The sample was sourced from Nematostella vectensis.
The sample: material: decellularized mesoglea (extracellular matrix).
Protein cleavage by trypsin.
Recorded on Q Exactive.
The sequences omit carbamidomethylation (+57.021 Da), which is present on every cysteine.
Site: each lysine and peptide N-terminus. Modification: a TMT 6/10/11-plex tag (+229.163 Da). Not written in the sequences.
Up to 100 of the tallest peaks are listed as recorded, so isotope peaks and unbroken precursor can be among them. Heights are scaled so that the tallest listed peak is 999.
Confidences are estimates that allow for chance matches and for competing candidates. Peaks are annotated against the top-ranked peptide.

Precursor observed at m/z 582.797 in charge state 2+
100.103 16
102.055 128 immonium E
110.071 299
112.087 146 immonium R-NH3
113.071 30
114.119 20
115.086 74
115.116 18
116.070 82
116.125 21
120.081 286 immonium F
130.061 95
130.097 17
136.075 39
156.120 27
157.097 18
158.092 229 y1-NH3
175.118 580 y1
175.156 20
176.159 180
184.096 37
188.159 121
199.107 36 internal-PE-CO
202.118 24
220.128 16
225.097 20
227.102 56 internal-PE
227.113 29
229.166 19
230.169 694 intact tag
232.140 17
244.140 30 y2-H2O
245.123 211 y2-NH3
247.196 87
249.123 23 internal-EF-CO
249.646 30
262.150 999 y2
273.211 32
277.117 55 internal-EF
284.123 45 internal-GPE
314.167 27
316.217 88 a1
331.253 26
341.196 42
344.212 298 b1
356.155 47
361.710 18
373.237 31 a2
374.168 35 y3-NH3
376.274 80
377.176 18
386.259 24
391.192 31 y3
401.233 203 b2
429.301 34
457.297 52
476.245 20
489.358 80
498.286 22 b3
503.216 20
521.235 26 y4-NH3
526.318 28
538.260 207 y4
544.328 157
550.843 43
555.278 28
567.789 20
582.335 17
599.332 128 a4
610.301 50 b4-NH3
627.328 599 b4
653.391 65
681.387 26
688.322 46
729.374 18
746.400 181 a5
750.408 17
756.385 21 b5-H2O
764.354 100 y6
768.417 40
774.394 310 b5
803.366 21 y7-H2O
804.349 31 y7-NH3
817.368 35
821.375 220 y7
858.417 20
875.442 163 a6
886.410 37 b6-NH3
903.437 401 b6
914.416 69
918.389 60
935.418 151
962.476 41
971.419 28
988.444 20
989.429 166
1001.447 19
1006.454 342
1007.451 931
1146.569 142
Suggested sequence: NGPEFESR
Reliability: 0.99
Mods: only the fixed ones
Molecular formula: C47[13C]4H78N13[15N]O17
Monoisotopic mass: 1163.5774 Da
Intensity explained: 60%
Precursor neutral mass: 1163.579 Da
Order taken from the database: none